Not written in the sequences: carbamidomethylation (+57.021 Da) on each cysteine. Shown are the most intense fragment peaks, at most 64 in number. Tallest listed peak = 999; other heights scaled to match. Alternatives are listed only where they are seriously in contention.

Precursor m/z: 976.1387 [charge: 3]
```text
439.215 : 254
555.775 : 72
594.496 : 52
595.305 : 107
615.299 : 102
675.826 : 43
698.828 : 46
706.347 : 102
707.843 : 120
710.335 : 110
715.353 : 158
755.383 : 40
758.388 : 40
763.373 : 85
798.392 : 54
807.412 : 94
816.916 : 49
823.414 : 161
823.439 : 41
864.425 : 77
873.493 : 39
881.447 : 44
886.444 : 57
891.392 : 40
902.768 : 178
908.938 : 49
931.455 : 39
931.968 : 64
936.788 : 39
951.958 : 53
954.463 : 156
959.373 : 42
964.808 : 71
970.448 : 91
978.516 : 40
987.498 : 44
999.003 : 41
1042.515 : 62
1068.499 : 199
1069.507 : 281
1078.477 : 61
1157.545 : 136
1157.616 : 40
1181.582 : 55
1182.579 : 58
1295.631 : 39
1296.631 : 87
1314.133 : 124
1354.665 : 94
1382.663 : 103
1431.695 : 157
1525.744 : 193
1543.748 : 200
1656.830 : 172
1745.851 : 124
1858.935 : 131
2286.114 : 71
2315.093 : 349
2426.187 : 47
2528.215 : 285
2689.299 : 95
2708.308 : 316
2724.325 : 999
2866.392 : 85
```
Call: TTPVTIGYHCLSTLSNLNMLDGVYEK
Confidence in the match: strong
Alternatives: none in contention
Error: -10.6 ppm | Explained intensity: 51% | Backbone bonds with an ion: 14 of 25 | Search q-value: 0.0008 | From protein: Vitellogenin-like (LOC113039913, A0A6P6J7D4) | Stretches of unproven order: T5-I6, G7-T13, G22-V23, Y24-K26
Peak labels: [(439.215, "y3"), (595.305, "y5"), (710.335, "y6"), (807.412, "b15-H2O^2+"), (823.414, "y7"), (864.425, "b16-H2O^2+"), (954.463, "y8"), (970.448, "y17-NH3^2+"), (1068.499, "y9"), (1157.545, "y20^2+"), (1181.582, "y10"), (1182.579, "y10 isotope"), (1295.631, "y11"), (1314.133, "y23^2+"), (1382.663, "y12"), (1431.695, "b13"), (1745.851, "b16"), (1858.935, "b17"), (2315.093, "b21-NH3"), (2528.215, "y22"), (2724.325, "y24")]

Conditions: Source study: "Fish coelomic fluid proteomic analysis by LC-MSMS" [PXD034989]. Proteolytic enzyme: trypsin. Instrument: timsTOF Pro.